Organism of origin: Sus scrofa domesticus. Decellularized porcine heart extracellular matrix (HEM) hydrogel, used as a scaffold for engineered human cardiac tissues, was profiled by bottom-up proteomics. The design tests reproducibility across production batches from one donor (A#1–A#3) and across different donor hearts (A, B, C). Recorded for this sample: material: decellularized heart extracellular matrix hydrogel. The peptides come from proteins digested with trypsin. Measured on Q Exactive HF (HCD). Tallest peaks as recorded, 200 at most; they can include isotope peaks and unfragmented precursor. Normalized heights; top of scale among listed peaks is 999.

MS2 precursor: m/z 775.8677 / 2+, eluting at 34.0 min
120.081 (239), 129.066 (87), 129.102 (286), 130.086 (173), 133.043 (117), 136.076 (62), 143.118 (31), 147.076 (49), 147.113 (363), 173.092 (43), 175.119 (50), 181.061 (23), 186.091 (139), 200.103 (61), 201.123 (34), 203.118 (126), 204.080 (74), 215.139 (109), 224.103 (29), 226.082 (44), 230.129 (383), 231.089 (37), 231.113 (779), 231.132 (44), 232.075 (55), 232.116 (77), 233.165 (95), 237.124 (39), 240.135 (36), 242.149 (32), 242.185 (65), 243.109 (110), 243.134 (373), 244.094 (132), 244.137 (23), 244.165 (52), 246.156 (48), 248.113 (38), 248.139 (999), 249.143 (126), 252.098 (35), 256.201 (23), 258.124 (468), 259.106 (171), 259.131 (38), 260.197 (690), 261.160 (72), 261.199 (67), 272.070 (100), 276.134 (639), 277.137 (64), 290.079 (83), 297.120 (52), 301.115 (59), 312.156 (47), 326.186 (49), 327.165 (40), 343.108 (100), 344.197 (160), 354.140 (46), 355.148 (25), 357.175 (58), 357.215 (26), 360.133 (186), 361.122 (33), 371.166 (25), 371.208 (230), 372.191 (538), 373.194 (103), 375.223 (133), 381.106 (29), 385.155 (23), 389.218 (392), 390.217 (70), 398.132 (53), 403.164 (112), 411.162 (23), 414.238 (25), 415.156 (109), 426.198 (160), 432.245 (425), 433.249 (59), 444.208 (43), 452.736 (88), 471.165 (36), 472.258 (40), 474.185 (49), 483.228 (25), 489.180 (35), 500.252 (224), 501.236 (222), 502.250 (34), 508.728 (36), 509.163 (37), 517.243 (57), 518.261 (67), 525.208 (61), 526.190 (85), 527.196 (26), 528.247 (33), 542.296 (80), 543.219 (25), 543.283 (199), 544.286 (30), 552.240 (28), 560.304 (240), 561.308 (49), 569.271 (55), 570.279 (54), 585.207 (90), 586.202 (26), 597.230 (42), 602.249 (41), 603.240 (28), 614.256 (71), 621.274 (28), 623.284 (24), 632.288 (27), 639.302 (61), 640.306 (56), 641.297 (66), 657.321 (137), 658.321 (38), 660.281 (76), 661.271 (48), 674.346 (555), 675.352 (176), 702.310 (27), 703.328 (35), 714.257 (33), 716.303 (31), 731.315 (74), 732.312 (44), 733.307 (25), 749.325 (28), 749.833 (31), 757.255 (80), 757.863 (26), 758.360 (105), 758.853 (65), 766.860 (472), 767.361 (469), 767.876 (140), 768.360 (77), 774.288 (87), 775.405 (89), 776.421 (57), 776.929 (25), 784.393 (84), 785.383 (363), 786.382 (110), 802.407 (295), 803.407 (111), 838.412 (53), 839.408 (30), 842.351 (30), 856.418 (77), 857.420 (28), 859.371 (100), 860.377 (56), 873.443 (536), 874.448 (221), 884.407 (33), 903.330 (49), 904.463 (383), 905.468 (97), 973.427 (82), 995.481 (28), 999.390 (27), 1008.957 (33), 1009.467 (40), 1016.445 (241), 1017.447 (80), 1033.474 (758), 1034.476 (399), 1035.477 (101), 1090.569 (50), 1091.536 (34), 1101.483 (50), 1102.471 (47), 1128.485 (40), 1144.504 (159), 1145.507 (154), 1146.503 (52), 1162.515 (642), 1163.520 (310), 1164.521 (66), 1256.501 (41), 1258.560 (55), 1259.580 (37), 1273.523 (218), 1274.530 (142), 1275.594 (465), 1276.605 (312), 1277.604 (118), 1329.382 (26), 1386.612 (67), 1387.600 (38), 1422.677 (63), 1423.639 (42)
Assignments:
120.08: imm F
129.10: y1-18
130.09: y1-17
133.04: imm C(cam)
147.11: y1
200.10: internal-AQ
204.08: internal-C(cam)A-28
215.14: internal-LE-28
232.08: internal-C(cam)A
233.17: internal-FL-28
242.19: y2-18
243.11: internal-QN
243.13: internal-LE
244.14: internal-LE M+1
248.14: a2
249.14: a2 M+1
258.12: b2-18
259.11: b2-17
260.20: y2
261.16: internal-FL
261.20: y2 M+1
272.07: internal-EC(cam)-18
276.13: b2
277.14: b2 M+1
290.08: internal-EC(cam)
301.12: internal-QGD
357.22: y3-18
360.13: internal-C(cam)AQ
371.17: internal-QNQ
371.21: b3-18
372.19: b3-17
373.19: b3-17 M+1
375.22: y3
385.16: internal-LEC(cam)-18
389.22: b3
403.16: internal-LEC(cam)
414.24: y4-18
415.16: internal-NQGD
432.25: y4
433.25: y4 M+1
489.18: internal-EC(cam)AQ
500.25: b4-18
501.24: b4-17
508.73: y9-17^2+
517.24: y9^2+
518.26: b4
542.30: y5-18
543.28: y5-17
544.29: y5-17 M+1
560.30: y5
561.31: y5 M+1
657.32: y6-17
658.32: y6-17 M+1
660.28: b5-18
661.27: b5-17
674.35: y6
675.35: y6 M+1
703.33: y12-17^2+
731.32: b6-18
732.31: b6-18 M+1
749.33: b6
766.86: parent-18^2+
767.36: parent-18^2+ M+1
784.39: y7-18
785.38: y7-17
786.38: y7-17 M+1
802.41: y7
803.41: y7 M+1
856.42: y8-17
857.42: y8-17 M+1
859.37: b7-18
860.38: b7-18 M+1
873.44: y8
874.45: y8 M+1
973.43: b8-18
1016.45: y9-17
1017.45: y9-17 M+1
1033.47: y9
1034.48: y9 M+1
1035.48: y9 M+2
1101.48: b9-18
1102.47: b9-17
1144.50: y10-18
1145.51: y10-18 M+1
1146.50: y10-18 M+2
1162.52: y10
1163.52: y10 M+1
1164.52: y10 M+2
1273.52: b11-18
1274.53: b11-18 M+1
1275.59: y11
1276.61: y11 M+1
1277.60: y11 M+2
1386.61: b12-18
1422.68: y12
Proposed peptides:
1) QFLEC(cam)AQNQGDLK, near certain
Modified residues: carbamidomethylation on C5; Molecular formula: C65H103N19O23S; Calculated monoisotopic mass: 1549.7195 Da; Precursor mass error: +0.9 ppm; Bonds covered: 12 of 12; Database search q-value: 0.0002